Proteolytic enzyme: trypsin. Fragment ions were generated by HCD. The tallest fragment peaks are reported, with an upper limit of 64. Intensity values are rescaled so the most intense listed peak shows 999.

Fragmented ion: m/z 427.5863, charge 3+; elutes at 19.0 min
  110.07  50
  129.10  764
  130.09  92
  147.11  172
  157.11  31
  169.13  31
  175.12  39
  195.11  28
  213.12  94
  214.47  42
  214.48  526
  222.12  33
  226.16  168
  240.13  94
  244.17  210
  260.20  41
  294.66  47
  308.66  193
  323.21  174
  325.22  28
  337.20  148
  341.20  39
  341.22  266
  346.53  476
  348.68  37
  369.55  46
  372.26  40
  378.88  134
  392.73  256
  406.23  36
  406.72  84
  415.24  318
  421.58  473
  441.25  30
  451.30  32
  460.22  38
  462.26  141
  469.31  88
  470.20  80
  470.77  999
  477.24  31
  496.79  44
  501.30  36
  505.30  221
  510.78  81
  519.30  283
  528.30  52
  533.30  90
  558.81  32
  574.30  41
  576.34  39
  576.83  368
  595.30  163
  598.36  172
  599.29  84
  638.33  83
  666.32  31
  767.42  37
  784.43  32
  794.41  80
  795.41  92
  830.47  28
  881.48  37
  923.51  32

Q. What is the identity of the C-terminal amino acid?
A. Residue: lysine (K).

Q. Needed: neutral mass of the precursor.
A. 1279.737 Da, calculated as (m/z − 1.00728) × 3.

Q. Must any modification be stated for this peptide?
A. Negative.

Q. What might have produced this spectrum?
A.
#1 RESSRPVKPPK	99%

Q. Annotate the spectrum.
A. y1 (147.11); y2 (244.17); y3 (341.22); y4 (469.31); b4 (460.22); b5²⁺ (308.66); b7²⁺ (406.72); b8²⁺ (470.77); b9²⁺ (519.30); y1-H2O (129.10); y1-NH3 (130.09); y2-H2O (226.16); y3-H2O (323.21); y4-H2O (451.30); b5-NH3 (599.29); b6-NH3²⁺ (348.68); b7-NH3 (795.41); b8-NH3 (923.51); b8-NH3²⁺ (462.26); b9-NH3²⁺ (510.78); p-H2O³⁺ (421.58); int. PVK (325.22)

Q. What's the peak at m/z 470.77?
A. Peak at m/z 470.77, assigned b8²⁺: the first 8 residues (RESSRPVK), charge 2+.

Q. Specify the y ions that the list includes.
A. y1, y2, y3 and y4.

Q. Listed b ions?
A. b4, b5, b7, b8 and b9.